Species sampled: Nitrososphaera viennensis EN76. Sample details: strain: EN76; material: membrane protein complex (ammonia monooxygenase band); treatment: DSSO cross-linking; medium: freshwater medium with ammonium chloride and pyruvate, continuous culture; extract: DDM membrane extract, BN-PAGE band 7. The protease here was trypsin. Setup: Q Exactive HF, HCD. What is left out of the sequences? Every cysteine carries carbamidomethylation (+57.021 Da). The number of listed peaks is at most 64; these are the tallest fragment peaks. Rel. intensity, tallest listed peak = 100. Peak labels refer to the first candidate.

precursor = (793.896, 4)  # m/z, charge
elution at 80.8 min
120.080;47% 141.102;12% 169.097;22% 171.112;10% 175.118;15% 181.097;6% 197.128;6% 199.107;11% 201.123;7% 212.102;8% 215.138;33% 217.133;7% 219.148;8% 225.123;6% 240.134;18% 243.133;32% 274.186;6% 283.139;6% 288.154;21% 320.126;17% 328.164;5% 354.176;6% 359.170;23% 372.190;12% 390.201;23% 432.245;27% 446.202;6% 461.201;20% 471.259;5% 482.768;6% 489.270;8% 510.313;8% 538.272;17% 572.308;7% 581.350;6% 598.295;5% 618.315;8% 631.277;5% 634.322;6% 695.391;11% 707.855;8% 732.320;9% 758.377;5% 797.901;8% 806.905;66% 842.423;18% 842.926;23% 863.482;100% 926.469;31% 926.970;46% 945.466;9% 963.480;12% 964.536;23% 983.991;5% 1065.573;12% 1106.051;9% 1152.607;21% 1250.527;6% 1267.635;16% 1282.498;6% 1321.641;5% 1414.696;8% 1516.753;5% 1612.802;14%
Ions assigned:
175.118	y1 +R
274.186	y2 +V
510.313	y4 +HV
581.350	y5 +A
695.391	y6 +N
863.482	y8 +PA
432.245	y8²⁺
964.536	y9 +T
482.768	y9²⁺
1065.573	y10 +T
1152.607	y11 +S
1267.635	y12 +D
634.322	y12²⁺
1414.696	y13 +F
707.855	y13²⁺
758.377	y14²⁺ +T
1612.802	y15 +P
806.905	y15²⁺
538.272	y15³⁺
842.423	y16²⁺ +A
926.469	y18²⁺ +PA
243.133	b2 +EL
390.201	b3 +F
489.270	b4 +V
963.480	b9
1321.641	b12 +PFN
797.901	y15-H2O²⁺
225.123	b2-H2O
372.190	b3-H2O
471.259	b4-H2O
572.308	b5-H2O
945.466	b9-H2O
215.138	a2
141.102	int. PA-CO
169.097	int. PA
171.112	int. PT-CO
181.097	int. PT-H2O
199.107	int. PT
201.123	int. VT
212.102	int. NP
240.134	int. PAA
283.139	int. NPA
354.176	int. NPAA
359.170	int. PFN
446.202	int. NSPF
461.201	int. PTFD
598.295	int. PFNPAA
120.080	imm(F)
842.926	y16²⁺ isotope
926.970	y18²⁺ isotope
Sequence: ELFVTTANSPFNPAAPTFDSTTPANAHVVR
Est. probability: 99%
Modifications: none; Elemental formula: C142H214N38O45; Calculated mass: 3171.5625 Da; Matched intensity: 88%; Cleavages seen: 19 of 29; Taxon: Nitrososphaera viennensis; Observed mass: 3171.555 Da; Cleavage: one end was not made by the enzyme; Order not fixed by the main ion series: E1-L2, T5-S9, P10-N12, P13-A14, P23-A24, H27-V28